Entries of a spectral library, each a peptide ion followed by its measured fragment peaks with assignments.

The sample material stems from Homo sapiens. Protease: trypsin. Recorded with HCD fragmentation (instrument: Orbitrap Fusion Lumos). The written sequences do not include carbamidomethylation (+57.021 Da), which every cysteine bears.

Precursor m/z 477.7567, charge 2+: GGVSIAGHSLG
110.072 888 imm H
115.051 200 b2
115.087 67
120.081 118
129.103 336
130.066 58
133.044 55
136.076 174
138.067 47
140.144 61
141.103 53
143.119 58
147.114 94
155.119 85
157.098 71
159.093 55
159.113 100
167.094 167
169.098 223
169.134 293
173.129 850
175.120 82
178.062 74
180.079 78
180.103 72
183.114 224
186.124 213 a3
187.109 298
195.089 544
197.130 62
201.124 311
214.120 678 b3
225.099 303
234.146 161
238.125 123
244.130 126 internal GVS
248.115 105
252.135 117
256.129 103
264.110 147 internal GHS-H2O
266.126 586 internal AGH
273.158 67 a4
282.121 313 internal GHS
282.182 191
283.142 680 b4-H2O
293.162 54
297.158 171
301.153 431 b4
315.171 64
322.190 116
325.161 79
331.177 62 b8-H2O²⁺
335.148 197
338.185 55 internal HSL
339.177 55
351.210 283
353.158 595 internal AGHS
354.166 62
365.687 49
368.242 77
369.218 67
374.692 51 b9-H2O²⁺
377.193 118
379.211 160 internal IAGH
386.245 85
395.206 307 y4-H2O
396.220 87
413.217 439 y4
420.237 132
421.228 53
435.201 173
438.248 637
440.295 84
448.233 505
452.227 150 y5-H2O
459.222 126
460.208 189
466.243 964
470.238 377 y5
497.256 60
523.263 346 y6-H2O
525.280 115
535.264 235
541.275 999 y6
553.275 468
561.317 61
570.302 57
579.327 85
620.352 88
632.327 58
636.354 124 y7-H2O
638.366 122
648.349 200
654.360 247 y7
660.323 68
666.363 132
723.384 289 y8-H2O
741.392 756 y8
766.391 63 b9
788.384 54
Certainty: high

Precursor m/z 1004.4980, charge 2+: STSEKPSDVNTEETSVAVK
110.072 32
115.087 33
129.103 629 y1-H2O
130.087 45 y1-NH3
136.076 49
147.113 104 y1
169.097 67
189.088 90 b2
217.083 68
221.093 32
226.120 397
240.099 46
240.135 149
246.184 71 y2
253.094 36
256.129 44
258.109 115 b3-H2O
258.145 39
262.140 54
263.071 33
266.153 36
283.178 40
317.220 86 y3
327.167 36
337.189 37
345.179 45
356.196 50
359.158 39
366.220 71
369.142 52
377.176 73
384.189 102
387.152 152 b4-H2O
394.210 595
405.163 85 b4
426.202 45
443.227 99
463.230 37
481.200 215
498.233 400
503.324 36 y5
515.254 45 b5-H2O
533.258 51 b5
562.300 178
566.290 44
567.325 42
583.323 236
593.308 94
594.290 144
604.366 36 y6
609.303 135
611.317 999
631.323 38
649.328 106
666.327 46
678.328 35
702.813 32 b13²⁺
706.327 149
708.368 34
722.352 37
723.345 383
733.411 36 y7
744.344 35
749.397 56
762.385 52
777.388 145
779.408 91
787.844 51 b15-H2O²⁺
791.405 35
794.384 40
801.393 52
802.418 109 y15²⁺
808.433 168
818.417 64
819.404 126
832.369 49 b8
836.429 577
846.413 32
862.446 52 y8
863.444 64
873.416 60
874.410 174
890.442 36
891.435 660
907.473 62
910.452 32 y17²⁺
931.443 40 b9
959.501 91
963.499 33 y9
969.485 48
976.525 460
986.513 97
987.491 178
995.484 37 precursor-H2O²⁺
1077.543 60 y10
1176.625 54 y11
1230.557 32
1378.676 47 y13
1457.716 35 y14-H2O
1475.729 575 y14
Certainty: high

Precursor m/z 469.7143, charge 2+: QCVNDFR
112.087 25 imm R-NH3
115.087 23
116.017 29
116.071 21
120.081 86 imm F
128.082 54
129.066 476
133.044 41 imm C(cam)
146.093 100
155.083 13
157.109 12 y1-H2O
158.093 65 y1-NH3
169.098 10
175.120 207 y1
180.078 30
181.062 41
190.098 35
214.120 17 internal VN
215.085 11
227.049 30
230.078 21 internal ND
232.112 37 internal CV-CO
235.108 12
243.092 143
244.073 179
246.071 24
252.135 19
260.107 11 internal CV
261.104 23 a2
271.087 115 b2-H2O
272.069 299 b2-NH3
274.068 47
280.129 26
287.152 10
289.098 40 b2
305.161 66 y2-NH3
322.188 999 y2
329.147 21 internal VND
343.144 18
370.156 26 b3-H2O
371.148 26
377.146 10 internal NDF
420.191 16 y3-NH3
437.216 81 y3
452.696 17
461.209 227
484.200 43 b4-H2O
485.202 48
486.198 18
517.213 15
518.209 12
527.241 11
528.247 13
534.234 66 y4-NH3
535.235 73
551.260 230 y4
552.262 298
562.229 58
563.231 73
583.203 12
599.227 121 b5-H2O
600.229 204
633.305 30 y5-NH3
634.304 54
650.328 186 y5
651.331 360
661.308 20
662.302 24
747.296 11
794.336 23
810.359 20 y6
811.362 127
822.332 13
Certainty: high